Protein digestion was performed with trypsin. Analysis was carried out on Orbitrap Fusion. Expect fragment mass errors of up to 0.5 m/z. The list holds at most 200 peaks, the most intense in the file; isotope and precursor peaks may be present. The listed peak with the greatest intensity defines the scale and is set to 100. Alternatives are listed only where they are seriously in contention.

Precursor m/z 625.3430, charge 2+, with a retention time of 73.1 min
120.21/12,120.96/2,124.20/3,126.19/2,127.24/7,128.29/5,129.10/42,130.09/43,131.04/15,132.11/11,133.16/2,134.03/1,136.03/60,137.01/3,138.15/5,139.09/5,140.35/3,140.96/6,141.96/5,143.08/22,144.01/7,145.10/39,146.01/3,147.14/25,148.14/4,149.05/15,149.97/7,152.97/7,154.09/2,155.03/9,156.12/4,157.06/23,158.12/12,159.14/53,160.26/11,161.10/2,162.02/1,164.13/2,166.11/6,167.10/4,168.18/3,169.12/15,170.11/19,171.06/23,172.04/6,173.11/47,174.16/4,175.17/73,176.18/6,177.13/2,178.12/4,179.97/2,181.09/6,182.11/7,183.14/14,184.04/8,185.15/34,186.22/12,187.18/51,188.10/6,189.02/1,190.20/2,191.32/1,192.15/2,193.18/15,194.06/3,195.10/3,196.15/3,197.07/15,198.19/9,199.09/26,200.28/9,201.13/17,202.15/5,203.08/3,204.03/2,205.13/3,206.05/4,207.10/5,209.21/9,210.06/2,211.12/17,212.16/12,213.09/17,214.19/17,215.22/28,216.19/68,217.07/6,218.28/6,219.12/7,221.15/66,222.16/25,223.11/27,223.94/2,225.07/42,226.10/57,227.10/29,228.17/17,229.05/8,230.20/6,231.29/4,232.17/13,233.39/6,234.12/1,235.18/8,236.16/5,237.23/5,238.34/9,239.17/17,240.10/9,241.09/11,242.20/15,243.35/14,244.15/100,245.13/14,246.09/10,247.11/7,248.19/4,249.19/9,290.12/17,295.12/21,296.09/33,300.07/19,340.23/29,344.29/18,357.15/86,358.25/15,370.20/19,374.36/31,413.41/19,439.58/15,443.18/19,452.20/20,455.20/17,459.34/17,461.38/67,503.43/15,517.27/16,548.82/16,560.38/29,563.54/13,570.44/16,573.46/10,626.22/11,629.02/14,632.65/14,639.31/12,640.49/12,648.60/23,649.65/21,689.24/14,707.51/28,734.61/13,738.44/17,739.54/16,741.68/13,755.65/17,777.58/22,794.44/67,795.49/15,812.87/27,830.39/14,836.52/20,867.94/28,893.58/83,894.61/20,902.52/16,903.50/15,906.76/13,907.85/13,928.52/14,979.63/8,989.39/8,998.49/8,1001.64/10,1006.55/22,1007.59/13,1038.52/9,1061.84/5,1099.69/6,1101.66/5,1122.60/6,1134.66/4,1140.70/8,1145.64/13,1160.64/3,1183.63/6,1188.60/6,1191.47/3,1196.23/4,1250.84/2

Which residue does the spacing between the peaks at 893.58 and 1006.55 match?
Taking the difference yields 112.97, in agreement with leucine or isoleucine (L/I), residue mass 113.08.

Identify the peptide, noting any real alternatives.
NEIVSFVSGGLK (prob. 0.99)

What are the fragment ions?
ion	m/z
b2	244.15
b3	357.15
y9	893.58
a2	216.19
y5	461.38
y8	794.44
b2-H2O	226.10
y1-H2O	129.10
y4	374.36
y6	560.38
b3-NH3	340.23
y7	707.51
y1	147.14
y10	1006.55
y9 M+1	894.61
b3 M+1	358.25
y2-H2O	242.20
y8 M+1	795.49
y10 M+1	1007.59
immonium F	120.21